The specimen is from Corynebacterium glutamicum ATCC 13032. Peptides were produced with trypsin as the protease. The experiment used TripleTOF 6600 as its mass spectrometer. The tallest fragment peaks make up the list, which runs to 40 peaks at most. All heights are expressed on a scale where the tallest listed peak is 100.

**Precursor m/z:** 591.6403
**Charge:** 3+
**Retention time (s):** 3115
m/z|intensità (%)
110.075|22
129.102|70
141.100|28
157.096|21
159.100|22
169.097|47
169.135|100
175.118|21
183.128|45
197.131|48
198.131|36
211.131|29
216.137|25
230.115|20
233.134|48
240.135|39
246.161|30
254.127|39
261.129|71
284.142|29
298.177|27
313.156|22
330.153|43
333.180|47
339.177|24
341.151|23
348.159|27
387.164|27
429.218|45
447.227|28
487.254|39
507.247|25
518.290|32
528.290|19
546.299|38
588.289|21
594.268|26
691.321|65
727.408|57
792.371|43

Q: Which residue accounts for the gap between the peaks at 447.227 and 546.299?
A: Here the gap is 99.072, a match for valine (V) with its residue mass of 99.068.

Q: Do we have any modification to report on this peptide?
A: Yes, record oxidation on M1.

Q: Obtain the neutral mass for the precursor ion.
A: Multiplying (m/z − 1.00728) by 3 gives a neutral mass of 1771.899 Da.

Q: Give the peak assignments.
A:
333.18  y3
507.25  y5
254.13  y5++
594.27  y6
691.32  y7
792.37  y8
261.13  b2
348.16  b3
447.23  b4
546.30  b5
197.13  b2-CH4SO
330.15  b3-H2O
429.22  b4-H2O
528.29  b5-H2O
233.13  a2
240.14  internal PAA
298.18  internal PVT
487.25  internal PSSSK

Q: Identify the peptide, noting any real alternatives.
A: M(+15.99)LSVVPAAPVTPSSSKDA
Chance of being right: 0.99

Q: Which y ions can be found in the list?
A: y3, y5, y6, y7 and y8.

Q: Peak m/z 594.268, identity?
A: The annotation at m/z 594.268 is y6, which stands for the last 6 residues (SSSKDA), charge 1+.

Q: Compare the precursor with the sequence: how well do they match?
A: The mass error is -2.0 ppm, as the calculated m/z is 591.6415.

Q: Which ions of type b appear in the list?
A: b2, b3, b4 and b5.